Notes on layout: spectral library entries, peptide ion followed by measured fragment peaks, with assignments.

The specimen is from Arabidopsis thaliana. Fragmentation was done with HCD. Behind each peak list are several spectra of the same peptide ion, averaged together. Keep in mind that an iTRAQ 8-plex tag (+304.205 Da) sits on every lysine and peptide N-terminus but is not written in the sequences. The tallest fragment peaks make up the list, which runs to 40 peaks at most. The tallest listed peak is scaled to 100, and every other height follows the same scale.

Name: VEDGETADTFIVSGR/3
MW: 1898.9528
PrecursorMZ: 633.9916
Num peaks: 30
102.054 46 imm. E
109.479 41
109.496 38
110.071 43
136.075 70
141.093 31
143.100 30
145.108 28
158.092 47 y1-NH3
175.118 76 y1
185.164 25
201.184 60
203.182 40
219.194 40
221.128 33
221.193 26
233.164 30
302.146 36 y3-NH3
305.209 30 tag ion
318.145 21
319.170 45 y3
346.138 28
404.276 100 b1
418.238 82 y4
434.249 60
531.323 61 y5
533.319 50 b2
648.345 55 b3
678.388 35 y6
705.369 34 b4
P(correct): 99%